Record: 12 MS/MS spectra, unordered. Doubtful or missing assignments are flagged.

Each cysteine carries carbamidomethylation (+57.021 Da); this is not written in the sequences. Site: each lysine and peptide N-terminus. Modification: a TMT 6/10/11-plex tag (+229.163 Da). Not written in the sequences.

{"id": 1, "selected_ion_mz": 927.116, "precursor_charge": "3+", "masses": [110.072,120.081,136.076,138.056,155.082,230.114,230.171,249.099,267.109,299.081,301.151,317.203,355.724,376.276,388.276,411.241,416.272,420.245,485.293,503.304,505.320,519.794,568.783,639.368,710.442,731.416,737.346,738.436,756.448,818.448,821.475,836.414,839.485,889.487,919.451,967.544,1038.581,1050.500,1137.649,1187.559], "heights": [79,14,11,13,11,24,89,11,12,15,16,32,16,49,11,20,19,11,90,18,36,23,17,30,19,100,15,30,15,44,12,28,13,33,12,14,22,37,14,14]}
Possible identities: no confident match

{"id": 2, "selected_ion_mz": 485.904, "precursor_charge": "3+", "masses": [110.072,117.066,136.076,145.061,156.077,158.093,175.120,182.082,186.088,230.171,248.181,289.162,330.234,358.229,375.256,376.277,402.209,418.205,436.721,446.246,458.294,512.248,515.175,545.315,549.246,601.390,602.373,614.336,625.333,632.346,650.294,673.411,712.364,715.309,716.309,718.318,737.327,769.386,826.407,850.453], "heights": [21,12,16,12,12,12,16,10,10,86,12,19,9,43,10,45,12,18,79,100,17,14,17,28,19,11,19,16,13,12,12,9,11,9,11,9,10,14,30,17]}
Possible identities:
#1 TN[Deamidated]VSSSTMENR - confident, 99%
Elemental formula: C54[13C]4H99N16[15N]O24S
Calculated mass: 1454.6874 Da
Organism: Mus musculus
Matched peaks:
158.09: y1-NH3
175.12: y1
230.17: cleaved tag
289.16: y2
418.21: y3
446.25: b2
545.32: b3
549.25: y4
614.34: b4-H2O
632.35: b4
650.29: y5
737.33: y6

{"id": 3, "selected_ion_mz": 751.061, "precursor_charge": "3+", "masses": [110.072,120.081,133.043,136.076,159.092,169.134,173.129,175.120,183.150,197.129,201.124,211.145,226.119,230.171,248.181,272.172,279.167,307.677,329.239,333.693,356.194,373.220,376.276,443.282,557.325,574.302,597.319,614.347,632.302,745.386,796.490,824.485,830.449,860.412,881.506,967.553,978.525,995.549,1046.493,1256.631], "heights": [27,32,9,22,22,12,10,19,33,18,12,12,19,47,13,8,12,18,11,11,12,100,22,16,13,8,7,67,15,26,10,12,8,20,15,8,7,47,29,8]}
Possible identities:
#1 VNNGPLGNPIWN[Deamidated]ISGDPTR - confident, 99%
Elemental formula: C96[13C]4H156N27[15N]O31
Calculated mass: 2250.1596 Da
Organism: Mus musculus
Matched peaks:
159.09: immonium W
173.13: int(IS-CO)
175.12: y1
183.15: int(PL-CO)
201.12: int(IS)
211.15: int(PL)
230.17: cleaved tag
329.24: b1
356.19: y3-NH3
373.22: y3
443.28: b2
557.33: b3
597.32: b4-NH3
614.35: b4
632.30: y6
745.39: y7
796.49: a6
824.49: b6
860.41: y8
881.51: b7
967.55: a8
978.53: b8-NH3
995.55: b8
1046.49: y9
1256.63: y11

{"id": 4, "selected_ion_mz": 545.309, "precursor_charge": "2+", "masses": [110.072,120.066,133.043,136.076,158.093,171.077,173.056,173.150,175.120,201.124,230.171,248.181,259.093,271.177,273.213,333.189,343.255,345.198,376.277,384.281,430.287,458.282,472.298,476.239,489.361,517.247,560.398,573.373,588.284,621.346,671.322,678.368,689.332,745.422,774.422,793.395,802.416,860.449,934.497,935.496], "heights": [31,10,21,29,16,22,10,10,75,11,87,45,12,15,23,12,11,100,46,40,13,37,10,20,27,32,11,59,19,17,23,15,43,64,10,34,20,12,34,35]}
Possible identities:
#1 N[Deamidated]GN[Deamidated]ATLLR - confident, 99%
Elemental formula: C43[13C]4H81N12[15N]O16
Calculated mass: 1088.6029 Da
Matched peaks:
158.09: y1-NH3
173.06: int(GN[Deamidated])
175.12: y1
230.17: cleaved tag
271.18: y2-NH3
345.20: b1
517.25: b3
573.37: y5
588.28: b4
671.32: b5-H2O
689.33: b5
745.42: y7
774.42: a6
802.42: b6

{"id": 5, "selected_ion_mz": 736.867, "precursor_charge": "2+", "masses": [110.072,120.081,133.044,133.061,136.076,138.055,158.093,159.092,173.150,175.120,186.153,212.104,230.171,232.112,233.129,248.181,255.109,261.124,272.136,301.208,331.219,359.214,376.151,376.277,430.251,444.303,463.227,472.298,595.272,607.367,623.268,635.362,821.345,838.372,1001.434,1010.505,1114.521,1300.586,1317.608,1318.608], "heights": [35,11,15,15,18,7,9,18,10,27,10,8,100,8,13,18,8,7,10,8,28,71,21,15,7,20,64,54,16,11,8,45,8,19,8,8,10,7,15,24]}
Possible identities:
#1 Q[Deamidated]IYPYN[Deamidated]SSNR - confident, 99%
Elemental formula: C62[13C]4H98N15[15N]O22
Calculated mass: 1471.7146 Da
Organism: Mus musculus
Matched peaks:
136.08: immonium Y
158.09: y1-NH3
175.12: y1
230.17: cleaved tag
233.13: int(YP-CO)
261.12: int(YP)
272.14: y2-NH3
331.22: a1
359.21: b1
376.15: int(PYN[Deamidated])
444.30: a2
463.23: y4
472.30: b2
607.37: a3
635.36: b3
821.35: y7-NH3
838.37: y7
1001.43: y8
1010.51: b6
1114.52: y9

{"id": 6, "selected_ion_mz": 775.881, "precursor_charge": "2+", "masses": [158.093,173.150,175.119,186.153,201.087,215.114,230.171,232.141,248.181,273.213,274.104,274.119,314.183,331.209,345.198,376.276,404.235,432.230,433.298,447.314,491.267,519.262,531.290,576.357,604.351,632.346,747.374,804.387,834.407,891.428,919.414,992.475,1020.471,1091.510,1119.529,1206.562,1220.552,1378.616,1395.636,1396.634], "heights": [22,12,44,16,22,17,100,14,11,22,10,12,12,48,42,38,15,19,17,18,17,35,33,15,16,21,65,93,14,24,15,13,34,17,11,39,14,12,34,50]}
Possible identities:
#1 N[Deamidated]SSIDSGEAEVGR - confident, 99%
Elemental formula: C59[13C]4H104N17[15N]O27
Calculated mass: 1549.7423 Da
Organism: Mus musculus
Matched peaks:
158.09: y1-NH3
175.12: y1
201.09: int(EA)
215.11: y2-NH3
230.17: cleaved tag
232.14: y2
274.10: int(SGE)
314.18: y3-NH3
331.21: y3
345.20: b1
404.24: a2
432.23: b2
491.27: a3
519.26: b3
531.29: y5
604.35: a4
632.35: b4
747.37: b5
804.39: y8
834.41: b6
891.43: b7
919.41: y9
992.48: a8
1020.47: b8
1091.51: b9
1119.53: y11
1206.56: y12
1220.55: b10

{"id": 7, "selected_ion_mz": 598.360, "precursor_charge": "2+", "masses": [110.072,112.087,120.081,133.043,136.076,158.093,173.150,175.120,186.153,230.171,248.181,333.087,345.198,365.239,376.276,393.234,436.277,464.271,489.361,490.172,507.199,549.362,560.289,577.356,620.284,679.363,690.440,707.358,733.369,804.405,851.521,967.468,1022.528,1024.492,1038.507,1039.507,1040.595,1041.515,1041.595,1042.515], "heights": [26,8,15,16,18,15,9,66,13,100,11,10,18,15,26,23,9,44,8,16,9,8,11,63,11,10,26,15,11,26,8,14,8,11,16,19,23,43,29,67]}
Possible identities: no reliable match

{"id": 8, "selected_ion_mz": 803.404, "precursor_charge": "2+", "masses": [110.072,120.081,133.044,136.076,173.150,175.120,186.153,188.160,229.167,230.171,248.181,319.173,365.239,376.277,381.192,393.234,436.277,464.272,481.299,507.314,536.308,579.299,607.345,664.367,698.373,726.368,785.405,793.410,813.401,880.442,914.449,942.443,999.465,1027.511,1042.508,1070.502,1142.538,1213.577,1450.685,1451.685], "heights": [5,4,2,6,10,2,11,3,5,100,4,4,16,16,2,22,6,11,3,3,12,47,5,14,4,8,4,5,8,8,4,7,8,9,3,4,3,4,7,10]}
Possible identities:
#1 YAN[Deamidated]FSEGACK - confident, 99%
Elemental formula: C65[13C]8H110N14[15N]2O22S
Calculated mass: 1604.7910 Da
Organism: Mus musculus
Matched peaks:
120.08: immonium F
133.04: immonium C(cam)
136.08: immonium Y
230.17: cleaved tag
365.24: a1
376.28: y1
393.23: b1
436.28: a2
464.27: b2
536.31: y2
579.30: b3
607.35: y3
664.37: y4
698.37: a4
726.37: b4
785.41: a5
793.41: y5
813.40: b5
880.44: y6
914.45: a6
942.44: b6
999.47: b7
1027.51: y7
1042.51: a8
1070.50: b8
1142.54: y8
1213.58: y9

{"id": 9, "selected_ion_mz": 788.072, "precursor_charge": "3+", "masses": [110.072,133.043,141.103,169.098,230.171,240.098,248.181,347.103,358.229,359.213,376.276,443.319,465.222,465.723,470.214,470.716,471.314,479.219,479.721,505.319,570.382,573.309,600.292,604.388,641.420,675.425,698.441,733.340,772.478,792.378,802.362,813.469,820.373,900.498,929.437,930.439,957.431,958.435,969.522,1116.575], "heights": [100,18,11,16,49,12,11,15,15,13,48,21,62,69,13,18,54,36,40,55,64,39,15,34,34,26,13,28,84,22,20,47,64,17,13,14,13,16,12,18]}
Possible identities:
#1 AGIVAGN[Deamidated]SSECGQ[Deamidated]QPAVEK - tentative, 50%
#2 AGIVAGN[Deamidated]SSECGQQ[Deamidated]PAVEK - tentative, 45%
Organism: Mus musculus
Matched peaks, assuming the first:
133.04: immonium C(cam)
141.10: int(PA-CO)
169.10: int(PA)
230.17: cleaved tag
347.10: int(ECG)
358.23: b2
376.28: y1
443.32: a3
471.31: b3
505.32: y2
570.38: b4
604.39: y3
641.42: b5
675.43: y4
698.44: b6
772.48: y5
813.47: b7
900.50: b8
969.52: b9-H2O
1116.58: b10

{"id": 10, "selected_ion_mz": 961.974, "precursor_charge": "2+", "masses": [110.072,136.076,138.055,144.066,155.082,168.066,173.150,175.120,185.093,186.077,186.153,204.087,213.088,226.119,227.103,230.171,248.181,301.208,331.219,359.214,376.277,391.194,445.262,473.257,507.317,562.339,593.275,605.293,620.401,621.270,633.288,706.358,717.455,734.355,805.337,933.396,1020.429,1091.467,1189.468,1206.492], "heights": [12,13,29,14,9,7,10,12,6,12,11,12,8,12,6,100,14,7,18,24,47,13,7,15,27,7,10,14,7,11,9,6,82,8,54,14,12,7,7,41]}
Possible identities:
#1 ENCGN[Deamidated]QSADPLMK - fairly confident, 95%
Elemental formula: C73[13C]8H133N19[15N]2O28S2
Calculated mass: 1921.9279 Da
Organism: Mus musculus
Matched peaks:
185.09: int(DP-CO)
213.09: int(DP)
230.17: cleaved tag
331.22: a1
359.21: b1
376.28: y1
445.26: a2
473.26: b2
507.32: y2
605.29: a3
620.40: y3
633.29: b3
717.46: y4
805.34: b5
933.40: b6
1020.43: b7
1091.47: b8
1189.47: b9-NH3
1206.49: b9

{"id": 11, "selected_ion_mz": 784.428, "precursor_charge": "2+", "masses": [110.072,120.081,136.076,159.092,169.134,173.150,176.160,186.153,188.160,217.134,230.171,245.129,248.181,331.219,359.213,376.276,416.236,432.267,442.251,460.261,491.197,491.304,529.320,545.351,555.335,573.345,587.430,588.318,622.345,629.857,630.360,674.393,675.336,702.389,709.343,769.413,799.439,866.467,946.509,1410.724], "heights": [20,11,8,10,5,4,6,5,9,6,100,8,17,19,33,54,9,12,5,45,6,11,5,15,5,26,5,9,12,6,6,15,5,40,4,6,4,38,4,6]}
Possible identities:
#1 ETLQ[Deamidated]PFMN[Deamidated]K - confident, 99%
Elemental formula: C65[13C]8H116N12[15N]2O21S
Calculated mass: 1566.8369 Da
Organism: Mus musculus
Matched peaks:
120.08: immonium F
217.13: int(PF-CO)
230.17: cleaved tag
245.13: int(PF)
331.22: a1
359.21: b1
376.28: y1
432.27: a2
442.25: b2-H2O
460.26: b2
491.20: int(PFMN[Deamidated])
491.30: y2
545.35: a3
555.34: b3-H2O
573.35: b3
622.35: y3
674.39: a4
702.39: b4
769.41: y4
799.44: b5
866.47: y5
946.51: b6

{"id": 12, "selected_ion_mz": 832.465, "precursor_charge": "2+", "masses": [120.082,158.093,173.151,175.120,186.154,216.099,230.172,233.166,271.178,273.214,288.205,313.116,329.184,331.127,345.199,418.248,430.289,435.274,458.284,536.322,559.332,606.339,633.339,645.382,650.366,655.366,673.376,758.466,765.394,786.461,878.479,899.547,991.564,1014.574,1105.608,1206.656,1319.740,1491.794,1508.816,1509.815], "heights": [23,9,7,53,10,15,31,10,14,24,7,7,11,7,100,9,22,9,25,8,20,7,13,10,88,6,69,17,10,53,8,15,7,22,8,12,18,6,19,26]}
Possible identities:
#1 DITNLIN[Deamidated]NTFIR - confident, 99%
Elemental formula: C71[13C]4H123N18[15N]O23
Calculated mass: 1662.9144 Da
Organism: Mus musculus
Matched peaks:
120.08: immonium F
158.09: y1-NH3
175.12: y1
216.10: int(TN)
230.17: cleaved tag
271.18: y2-NH3
288.21: y2
313.12: int(N[Deamidated]NT-H2O)
329.18: int(ITN)
331.13: int(N[Deamidated]NT)
345.20: b1
418.25: y3-NH3
430.29: a2
435.27: y3
458.28: b2
536.32: y4
559.33: b3
633.34: y5-NH3
645.38: a4
650.37: y5
655.37: b4-H2O
673.38: b4
758.47: a5
765.39: y6
786.46: b5
878.48: y7
899.55: b6
991.56: y8
1014.57: b7
1105.61: y9
1206.66: y10
1319.74: y11

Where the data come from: The sample is from Mus musculus. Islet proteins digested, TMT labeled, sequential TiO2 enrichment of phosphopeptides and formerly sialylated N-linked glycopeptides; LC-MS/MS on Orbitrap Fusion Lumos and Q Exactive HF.